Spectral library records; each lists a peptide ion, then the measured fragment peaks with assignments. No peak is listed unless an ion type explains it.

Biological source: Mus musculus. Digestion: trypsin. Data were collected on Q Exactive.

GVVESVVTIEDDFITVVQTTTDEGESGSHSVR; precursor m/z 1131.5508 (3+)
256.1660  43 b3
298.1400  20 int VES-H2O
316.1500  19 int VES
361.2190  15 y3
385.2080  22 b4
454.2280  30 b5-H2O
472.2400  31 b5
543.3140  14 a6
553.2980  56 b6-H2O
571.3090  42 b6
670.3780  17 b7
729.3630  20 y7
753.4160  14 b8-H2O
915.4310  35 y9
945.4420  15 y18²⁺
1044.4700  35 y10
1075.5300  15 y20²⁺
1159.5000  19 y11
1246.5601  14 y23-NH3²⁺
1260.5400  25 y12
1353.6300  12 y25-NH3²⁺
1462.6400  67 y14
1573.6801  20 y15-NH3
1590.7000  78 y15
1689.7700  100 y16
1788.8400  33 y17
1889.8900  74 y18
2002.9800  17 y19
Confidence: very strong, 99%

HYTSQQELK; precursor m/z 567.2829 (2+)
101.0710  4 immonium Q
102.0560  4 immonium E
110.0720  100 immonium H
129.1030  26 y1-H2O
130.0860  15 y1-NH3
147.1130  26 y1
260.1970  5 y2
273.1350  33 a2
301.1300  37 b2
309.1330  4 b5²⁺
558.2800  14 p-H2O²⁺
732.3840  5 y6
833.4400  30 y7
874.3670  21 b7
996.4970  31 y8
Confidence: very strong, 99%

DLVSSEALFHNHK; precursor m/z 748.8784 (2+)
110.0720  11 immonium H
120.0810  16 immonium F
129.1020  25 y1-H2O
130.0860  9 y1-NH3
147.1130  20 y1
187.1080  8 int VS
201.1240  76 a2
229.1180  100 b2
284.1700  8 y2
328.1860  23 b3
398.2150  17 y3
535.2720  16 y4
550.2840  18 b10²⁺
585.2910  26 y10²⁺
634.8230  26 y11²⁺
682.3420  23 y5
740.3710  13 p-NH3²⁺
795.4350  14 y6
866.4660  20 y7
995.4940  16 y8
1082.5400  28 y9
1099.5601  24 b10
1151.5500  8 y10-H2O
1169.5699  69 y10
1268.6400  10 y11
Confidence: very strong, 99%